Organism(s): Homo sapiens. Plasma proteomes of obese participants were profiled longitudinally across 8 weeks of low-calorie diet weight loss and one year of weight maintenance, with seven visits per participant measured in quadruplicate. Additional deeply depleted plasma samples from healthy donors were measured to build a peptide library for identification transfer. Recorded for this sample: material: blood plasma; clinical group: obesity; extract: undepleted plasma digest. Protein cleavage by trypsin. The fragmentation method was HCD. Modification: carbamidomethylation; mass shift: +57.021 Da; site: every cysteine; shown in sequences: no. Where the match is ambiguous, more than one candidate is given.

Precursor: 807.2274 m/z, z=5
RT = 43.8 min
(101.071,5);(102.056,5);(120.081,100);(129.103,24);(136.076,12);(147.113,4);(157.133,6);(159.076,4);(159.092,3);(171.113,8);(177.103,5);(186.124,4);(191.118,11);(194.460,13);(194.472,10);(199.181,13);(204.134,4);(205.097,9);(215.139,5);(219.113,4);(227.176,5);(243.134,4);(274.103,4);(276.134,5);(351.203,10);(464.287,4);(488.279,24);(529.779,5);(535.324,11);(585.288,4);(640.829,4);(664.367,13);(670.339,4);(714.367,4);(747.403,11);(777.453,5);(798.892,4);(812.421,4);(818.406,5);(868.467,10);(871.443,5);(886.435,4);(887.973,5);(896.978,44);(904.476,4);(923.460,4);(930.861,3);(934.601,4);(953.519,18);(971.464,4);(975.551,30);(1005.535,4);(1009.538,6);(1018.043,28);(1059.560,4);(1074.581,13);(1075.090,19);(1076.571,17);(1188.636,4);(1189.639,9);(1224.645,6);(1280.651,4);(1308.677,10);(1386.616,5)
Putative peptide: ESMLKTTLTAFGFASADLIEIGLEGKGFEPTLEALFGK (0.99)
Molecular formula: C185H291N41O57S; Mass error: +3.8 ppm; Share of listed intensity explained: 82%; Taxon: Homo sapiens
Fragment annotation: a1 at 102.056, F immonium at 120.081, y1-18 at 129.103, y1 at 147.113, internal AS at 159.076, internal IG at 171.113, internal FG-28 at 177.103, y2-18 at 186.124, internal AF-28 at 191.118, internal LI-28 at 199.181, y2 at 204.134, internal FG at 205.097, internal TL at 215.139, internal AF at 219.113, internal LI at 227.176, internal IE at 243.134, internal SAD at 274.103, internal AFG at 276.134, y3 at 351.203, y4 at 464.287, y9^2+ at 488.279, b10-18^2+ at 529.779, y5 at 535.324, b12^2+ at 640.829, y6 at 664.367, b13^2+ at 714.367, y14^2+ at 747.403, y7 at 777.453, y16^2+ at 868.467, b17^2+ at 886.435, y17-18^2+ at 887.973, y17^2+ at 896.978, b8 at 904.476, y18^2+ at 953.519, y9 at 975.551, b9 at 1005.535, y19^2+ at 1018.043, y20^2+ at 1074.581, y20^2+ isotope at 1075.090, b10 at 1076.571, y22^2+ at 1188.636, b12 at 1280.651, y12 at 1308.677